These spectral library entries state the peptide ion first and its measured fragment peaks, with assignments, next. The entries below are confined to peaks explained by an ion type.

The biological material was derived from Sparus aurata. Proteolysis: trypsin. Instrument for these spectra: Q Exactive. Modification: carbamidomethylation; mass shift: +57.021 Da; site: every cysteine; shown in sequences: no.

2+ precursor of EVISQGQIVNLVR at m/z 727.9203
* 101.071 21 immonium Q
* 102.055 13 a1
* 175.118 43 y1
* 185.164 20 internal VI-CO
* 186.086 14 internal QG
* 201.122 85 a2
* 211.107 16 b2-H2O
* 213.159 11 internal VI
* 216.097 19 internal SQ
* 229.117 86 b2
* 274.186 12 y2
* 324.190 10 b3-H2O
* 327.201 13 internal IVN
* 342.200 13 b3
* 411.223 9 b4-H2O
* 501.311 29 y4
* 600.380 40 y5
* 713.463 29 y6
* 841.521 21 y7
* 881.518 9 y8-NH3
* 898.543 100 y8
* 1026.600 32 y9
* 1096.607 9 y10-NH3
* 1113.633 82 y10
* 1226.717 22 y11
Match confidence: confident

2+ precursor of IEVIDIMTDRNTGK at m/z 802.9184
* 129.102 24 y1-H2O
* 130.086 12 y1-NH3
* 147.112 16 y1
* 201.122 11 internal EV-CO
* 215.138 26 a2
* 229.117 9 internal EV
* 243.133 100 b2
* 288.154 18 y3-NH3
* 328.185 13 internal VID
* 342.201 50 b3
* 570.310 16 b5
* 575.328 12 y5
* 632.318 17 y11²⁺
* 681.852 19 y12²⁺
* 791.396 21 y7
* 922.437 41 y8
* 1035.519 26 y9
* 1133.520 11 y10-NH3
* 1150.546 51 y10
* 1263.629 28 y11
* 1362.698 13 y12
Match confidence: confident

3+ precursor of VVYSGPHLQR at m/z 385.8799
* 84.045 12 immonium Q-NH3
* 86.097 100 immonium L/I
* 101.071 9 immonium Q
* 110.071 13 immonium H
* 136.075 34 immonium Y
* 171.148 47 a2
* 175.118 23 y1
* 199.143 16 b2
* 354.199 5 y6²⁺
* 397.715 8 y7²⁺
* 416.260 7 y3
* 794.423 6 y7
Match confidence: confident